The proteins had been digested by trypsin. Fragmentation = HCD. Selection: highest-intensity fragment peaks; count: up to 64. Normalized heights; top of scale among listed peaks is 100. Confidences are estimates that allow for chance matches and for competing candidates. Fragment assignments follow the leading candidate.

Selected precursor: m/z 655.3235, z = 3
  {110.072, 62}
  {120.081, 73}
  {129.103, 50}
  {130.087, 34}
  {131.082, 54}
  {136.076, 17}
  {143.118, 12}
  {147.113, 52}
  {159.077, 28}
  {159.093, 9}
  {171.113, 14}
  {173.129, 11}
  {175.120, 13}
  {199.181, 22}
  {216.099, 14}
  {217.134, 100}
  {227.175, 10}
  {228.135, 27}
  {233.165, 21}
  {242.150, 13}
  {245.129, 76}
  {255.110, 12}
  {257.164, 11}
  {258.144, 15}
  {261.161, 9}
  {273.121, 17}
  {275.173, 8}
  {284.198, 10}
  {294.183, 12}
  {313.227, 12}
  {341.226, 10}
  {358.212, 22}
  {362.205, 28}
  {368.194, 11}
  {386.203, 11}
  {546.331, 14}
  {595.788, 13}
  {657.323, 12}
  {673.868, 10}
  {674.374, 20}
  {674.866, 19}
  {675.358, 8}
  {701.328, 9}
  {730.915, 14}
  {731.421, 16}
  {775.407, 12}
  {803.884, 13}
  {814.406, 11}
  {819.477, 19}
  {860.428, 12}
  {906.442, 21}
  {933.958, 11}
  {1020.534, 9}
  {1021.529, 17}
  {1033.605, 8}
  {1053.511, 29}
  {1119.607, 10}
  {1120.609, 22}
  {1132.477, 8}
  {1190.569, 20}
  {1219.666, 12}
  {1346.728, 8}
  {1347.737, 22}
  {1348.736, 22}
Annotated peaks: 217.13 -> a2, 245.13 -> b2, 120.08 -> F immonium, 110.07 -> H immonium, 147.11 -> y1, 129.10 -> y1-18, 130.09 -> y1-17, 1053.51 -> y9, 362.21 -> y3, 358.21 -> b3, 233.17 -> int(FI-28), 906.44 -> y8, 1190.57 -> y10, 258.14 -> y2-17, 546.33 -> y5, 216.10 -> int(SQ), 595.79 -> y10^2+, 803.88 -> y14^2+, 657.32 -> b6-18, 775.41 -> y7, 860.43 -> y15^2+, 933.96 -> y16^2+, 257.16 -> y2-18, 261.16 -> int(FI), 275.17 -> y2
Peptide: PFITDTVHFMNDAISQK, confident
Monoisotopic mass: 1962.9509 Da | Mass error: -1.2 ppm | Explained intensity: 55% | Cleavages seen: 11 of 16 | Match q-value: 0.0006 | Cleavage: one end was not made by the enzyme